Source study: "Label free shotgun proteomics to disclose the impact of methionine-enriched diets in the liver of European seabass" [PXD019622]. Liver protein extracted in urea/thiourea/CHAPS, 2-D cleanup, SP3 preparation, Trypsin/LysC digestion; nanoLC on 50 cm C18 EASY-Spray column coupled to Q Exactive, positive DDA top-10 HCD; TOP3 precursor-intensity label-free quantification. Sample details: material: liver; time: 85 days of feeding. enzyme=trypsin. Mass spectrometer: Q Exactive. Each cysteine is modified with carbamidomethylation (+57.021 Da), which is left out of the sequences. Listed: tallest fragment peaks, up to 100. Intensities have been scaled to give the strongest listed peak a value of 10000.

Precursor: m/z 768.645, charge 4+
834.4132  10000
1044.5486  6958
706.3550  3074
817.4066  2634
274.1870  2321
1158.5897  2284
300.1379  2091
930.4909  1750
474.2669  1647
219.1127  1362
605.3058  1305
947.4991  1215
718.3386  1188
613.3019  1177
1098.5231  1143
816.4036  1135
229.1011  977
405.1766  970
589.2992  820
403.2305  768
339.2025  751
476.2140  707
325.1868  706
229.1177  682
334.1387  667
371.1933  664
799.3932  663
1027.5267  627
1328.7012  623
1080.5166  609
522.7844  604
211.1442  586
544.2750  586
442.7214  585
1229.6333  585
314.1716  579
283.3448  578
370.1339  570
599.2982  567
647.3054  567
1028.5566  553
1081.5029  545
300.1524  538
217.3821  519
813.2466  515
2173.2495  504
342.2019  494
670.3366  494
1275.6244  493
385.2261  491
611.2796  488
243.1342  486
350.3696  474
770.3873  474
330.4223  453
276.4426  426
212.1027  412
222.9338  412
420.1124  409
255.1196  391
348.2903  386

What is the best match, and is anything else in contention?
AFADALEVIPMALAENSGLNPIQTMAEVR (very strong, 99%)

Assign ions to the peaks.
834.41 y7
1044.55 y9
706.36 y6
817.41 b8
274.19 y2
1158.59 b11
300.14 int PMA
930.49 b9
474.27 y4
219.11 b2
605.31 y5
947.50 y8
718.34 b7
613.30 int PMALAE
816.40 y7-H2O
229.10 int PM
405.18 b4
589.30 b6
403.23 y3
339.20 int PIQ
476.21 b5
325.19 int LNP
229.12 int EV
334.14 int FAD
371.19 int ADAL
799.39 b8-H2O
1328.70 y12
522.78 y9++
211.14 int IP
1229.63 b12
314.17 int ALE
342.20 int LEV
243.13 int LE
212.10 int NP

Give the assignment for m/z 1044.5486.
m/z 1044.5486 is due to y9, that is, the last 9 residues (PIQTMAEVR), charge 1+.

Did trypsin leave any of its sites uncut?
No missed cleavages.

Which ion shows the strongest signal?
m/z 834.4132 corresponds to y7, i.e. the last 7 residues (QTMAEVR), charge 1+.